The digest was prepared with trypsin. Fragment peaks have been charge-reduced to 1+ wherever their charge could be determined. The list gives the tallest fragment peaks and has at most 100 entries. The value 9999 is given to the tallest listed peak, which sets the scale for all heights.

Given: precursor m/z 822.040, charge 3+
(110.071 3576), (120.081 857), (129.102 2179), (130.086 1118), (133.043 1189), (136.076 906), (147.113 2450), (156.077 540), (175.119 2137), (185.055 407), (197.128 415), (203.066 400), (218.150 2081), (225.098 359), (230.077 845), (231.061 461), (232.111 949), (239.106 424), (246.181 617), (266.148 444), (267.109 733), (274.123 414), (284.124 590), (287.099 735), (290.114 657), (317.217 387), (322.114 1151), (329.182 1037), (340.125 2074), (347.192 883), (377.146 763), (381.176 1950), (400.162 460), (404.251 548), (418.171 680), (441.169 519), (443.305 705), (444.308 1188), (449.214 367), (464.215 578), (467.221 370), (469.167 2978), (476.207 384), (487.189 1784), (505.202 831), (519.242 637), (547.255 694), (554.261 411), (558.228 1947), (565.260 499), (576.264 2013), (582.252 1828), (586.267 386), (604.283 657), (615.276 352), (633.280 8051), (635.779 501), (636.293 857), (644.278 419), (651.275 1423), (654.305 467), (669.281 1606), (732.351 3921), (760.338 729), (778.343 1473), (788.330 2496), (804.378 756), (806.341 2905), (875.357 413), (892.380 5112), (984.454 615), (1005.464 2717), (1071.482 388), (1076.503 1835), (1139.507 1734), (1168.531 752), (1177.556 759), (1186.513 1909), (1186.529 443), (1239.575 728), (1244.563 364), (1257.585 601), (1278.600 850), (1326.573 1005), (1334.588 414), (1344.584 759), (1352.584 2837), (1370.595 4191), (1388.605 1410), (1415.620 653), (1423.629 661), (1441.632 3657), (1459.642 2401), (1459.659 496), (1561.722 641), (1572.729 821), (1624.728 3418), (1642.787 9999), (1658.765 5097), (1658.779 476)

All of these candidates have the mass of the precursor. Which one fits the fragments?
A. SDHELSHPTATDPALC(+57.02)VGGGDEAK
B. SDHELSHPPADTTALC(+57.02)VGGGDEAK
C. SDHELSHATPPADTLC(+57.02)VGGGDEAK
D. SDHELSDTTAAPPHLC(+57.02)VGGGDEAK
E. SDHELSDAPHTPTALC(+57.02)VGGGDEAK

B

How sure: confident
Ions assigned:
m/z 110.071: immonium H
m/z 129.102: y1-H2O
m/z 130.086: y1-NH3
m/z 133.043: immonium C(cam)
m/z 147.113: y1
m/z 185.055: b2-H2O
m/z 203.066: b2
m/z 218.150: y2
m/z 225.098: internal-SH
m/z 230.077: internal-GGD
m/z 266.148: internal-PPA
m/z 267.109: internal-HE
m/z 274.123: internal-LC(+57.02)
m/z 284.124: internal-PAD
m/z 287.099: internal-GGGD
m/z 322.114: b3-H2O
m/z 329.182: y3-H2O
m/z 340.125: b3
m/z 347.192: y3
m/z 381.176: internal-PPAD
m/z 441.169: a4
m/z 467.221: internal-HELS
m/z 469.167: b4
m/z 519.242: y5
m/z 576.264: y6
m/z 582.252: b5
m/z 615.276: y7-H2O
m/z 633.280: y7
m/z 644.278: b12 2+
m/z 651.275: b6-H2O
m/z 669.281: b6
m/z 732.351: y8
m/z 778.343: a7
m/z 788.330: b7-H2O
m/z 806.341: b7
m/z 875.357: y9-NH3
m/z 892.380: y9
m/z 1005.464: y10
m/z 1071.482: b10
m/z 1076.503: y11
m/z 1177.556: y12
m/z 1186.513: b11
m/z 1278.600: y13
m/z 1370.595: b13-H2O
m/z 1388.605: b13
m/z 1441.632: b14-H2O
m/z 1459.642: b14
m/z 1561.722: y16
m/z 1572.729: b15
m/z 1658.765: y17